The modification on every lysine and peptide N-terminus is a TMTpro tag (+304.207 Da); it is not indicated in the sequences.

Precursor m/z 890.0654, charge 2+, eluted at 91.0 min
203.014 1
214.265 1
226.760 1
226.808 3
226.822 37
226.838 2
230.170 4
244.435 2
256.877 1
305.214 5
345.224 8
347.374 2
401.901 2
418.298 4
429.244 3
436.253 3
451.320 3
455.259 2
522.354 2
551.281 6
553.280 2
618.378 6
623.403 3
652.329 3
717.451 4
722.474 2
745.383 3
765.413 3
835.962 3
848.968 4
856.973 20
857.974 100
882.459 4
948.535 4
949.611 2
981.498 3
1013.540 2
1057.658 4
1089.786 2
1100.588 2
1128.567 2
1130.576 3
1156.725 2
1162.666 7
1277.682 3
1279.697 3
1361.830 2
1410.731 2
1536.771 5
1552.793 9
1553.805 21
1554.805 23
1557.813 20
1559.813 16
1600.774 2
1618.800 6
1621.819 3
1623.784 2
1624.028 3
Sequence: IAEVINLVTAK (90%)
Mods: only the fixed ones
Elemental formula: C69[13C]14H145N15[15N]4O22
Calculated mass: 1778.1163 Da
Matched intensity: 9%
Bonds covered: 7 of 10
Neutral mass: 1778.116 Da
Order not shown by the fragments: A2-E3, I5-L7
What each peak is:
305.214 → whole tag
418.298 → b1
451.320 → y1
522.354 → y2
618.378 → b3
623.403 → y3
717.451 → b4
722.474 → y4
1057.658 → b7
1156.725 → b8
1361.830 → y10

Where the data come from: Cleaved with trypsin. What were the spectra measured on? Orbitrap Fusion Lumos.